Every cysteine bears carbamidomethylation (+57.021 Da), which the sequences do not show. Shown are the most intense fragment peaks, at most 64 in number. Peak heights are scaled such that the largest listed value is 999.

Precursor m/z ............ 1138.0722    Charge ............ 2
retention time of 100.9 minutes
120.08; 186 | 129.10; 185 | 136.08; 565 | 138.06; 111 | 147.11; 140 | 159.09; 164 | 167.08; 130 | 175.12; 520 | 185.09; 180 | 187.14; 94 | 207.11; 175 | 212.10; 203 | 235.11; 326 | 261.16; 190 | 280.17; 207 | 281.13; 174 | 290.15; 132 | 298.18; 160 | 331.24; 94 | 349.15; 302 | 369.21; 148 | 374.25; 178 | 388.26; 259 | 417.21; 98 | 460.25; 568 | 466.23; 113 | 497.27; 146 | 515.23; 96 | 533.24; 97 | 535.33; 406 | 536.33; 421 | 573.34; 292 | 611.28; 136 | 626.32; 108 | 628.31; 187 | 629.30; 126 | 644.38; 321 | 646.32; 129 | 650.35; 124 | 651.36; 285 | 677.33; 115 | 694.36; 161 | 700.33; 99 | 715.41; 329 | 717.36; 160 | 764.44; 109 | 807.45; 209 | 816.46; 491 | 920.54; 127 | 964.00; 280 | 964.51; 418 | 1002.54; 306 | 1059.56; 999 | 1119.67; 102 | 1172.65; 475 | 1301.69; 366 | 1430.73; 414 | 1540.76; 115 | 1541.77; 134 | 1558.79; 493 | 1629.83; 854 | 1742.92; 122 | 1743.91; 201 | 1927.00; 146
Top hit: YANPSLAQEELGWTAALGLDR (almost certain)
Mods: none
Elemental formula: C101H155N27O33
Monoisotopic mass: 2274.1281 Da
Precursor mass error: +0.8 ppm
Backbone bonds with an ion: 17 of 20
From protein: UDP-glucose 4-epimerase (GALE, Q14376)
Location: 308-328
Neutral mass: 2274.130 Da
Annotation: Y immonium = 136.08, W immonium = 159.09, int(PS-H2O) = 167.08, y1 = 175.12, int(PS) = 185.09, a2 = 207.11, int(NP) = 212.10, b2 = 235.11, int(PSL-H2O) = 280.17, y2 = 290.15, int(PSL) = 298.18, b3 = 349.15, int(PSLA) = 369.21, y4 = 460.25, int(PSLAQ) = 497.27, b5-H2O = 515.23, b5 = 533.24, y5 = 573.34, int(PSLAQE) = 626.32, b6-H2O = 628.31, b6-NH3 = 629.30, y6 = 644.38, b6 = 646.32, b7-NH3 = 700.33, y7 = 715.41, b7 = 717.36, y8 = 816.46, y18 2+ = 964.00, y18 2+ isotope = 964.51, y9 = 1002.54, y10 = 1059.56, y11 = 1172.65, y12 = 1301.69, y13 = 1430.73, y14-NH3 = 1541.77, y14 = 1558.79, y15 = 1629.83, y16 = 1742.92, y16 isotope = 1743.91, y18 = 1927.00

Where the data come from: Origin (species): Homo sapiens. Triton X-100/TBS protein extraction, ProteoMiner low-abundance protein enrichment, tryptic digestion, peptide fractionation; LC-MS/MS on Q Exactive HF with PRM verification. Conditions of this sample: material: bladder tissue; method: LC-MS/MS, Q Exactive HF. Frag. method: HCD.